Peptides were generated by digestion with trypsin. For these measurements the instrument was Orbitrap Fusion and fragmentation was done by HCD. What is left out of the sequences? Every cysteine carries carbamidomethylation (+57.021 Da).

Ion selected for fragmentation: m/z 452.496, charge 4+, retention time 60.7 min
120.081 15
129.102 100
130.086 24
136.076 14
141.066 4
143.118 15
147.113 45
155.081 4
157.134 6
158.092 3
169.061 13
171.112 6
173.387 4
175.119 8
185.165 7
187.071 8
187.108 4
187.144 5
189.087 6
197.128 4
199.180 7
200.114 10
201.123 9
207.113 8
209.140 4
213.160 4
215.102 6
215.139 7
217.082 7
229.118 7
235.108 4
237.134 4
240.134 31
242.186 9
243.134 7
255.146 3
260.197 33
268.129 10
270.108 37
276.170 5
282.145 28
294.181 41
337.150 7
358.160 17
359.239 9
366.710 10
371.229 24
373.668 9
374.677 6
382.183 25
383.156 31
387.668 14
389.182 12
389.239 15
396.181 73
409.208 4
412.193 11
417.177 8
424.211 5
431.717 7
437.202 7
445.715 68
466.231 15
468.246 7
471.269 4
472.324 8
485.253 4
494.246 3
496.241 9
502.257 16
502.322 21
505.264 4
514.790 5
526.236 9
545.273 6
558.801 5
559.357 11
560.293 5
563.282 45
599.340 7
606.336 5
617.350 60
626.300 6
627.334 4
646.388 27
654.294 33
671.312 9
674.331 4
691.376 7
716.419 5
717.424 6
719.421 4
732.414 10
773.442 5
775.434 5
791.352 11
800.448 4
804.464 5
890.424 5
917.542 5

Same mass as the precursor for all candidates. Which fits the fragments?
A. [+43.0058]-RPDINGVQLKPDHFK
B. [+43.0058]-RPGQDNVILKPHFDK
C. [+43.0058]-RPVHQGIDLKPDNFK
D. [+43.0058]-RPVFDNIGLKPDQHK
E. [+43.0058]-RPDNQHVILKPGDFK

E; [+43.0058]-RPDNQHVILKPGDFK. Matched b and y fragment ions: 5 for A, 3 for B, 5 for C, 2 for D and 20 for E.

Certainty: probable, 85%
Interpreted peaks: 120.081 [imm. F] | 129.102 [y1-H2O+] | 130.086 [y1-NH3+] | 147.113 [y1+] | 200.114 [b1+] | 270.108 [PGD internal] | 276.170 [y2-H2O+] | 282.145 [y5++] | 294.181 [y2+] | 387.668 [b6-NH3++] | 396.181 [b6++] | 409.208 [y3+] | 412.193 [b3+] | 417.177 [PGDF internal] | 437.202 [b7-NH3++] | 445.715 [b7++] | 466.231 [y4+] | 502.257 [b8++] | 505.264 [b13+++] | 526.236 [b4+] | 545.273 [y5-H2O+] | 558.801 [b9++] | 563.282 [y5+] | 626.300 [a5+] | 654.294 [b5+] | 691.376 [y6+] | 791.352 [b6+] | 804.464 [y7+] | 890.424 [b7+] | 917.542 [y8+]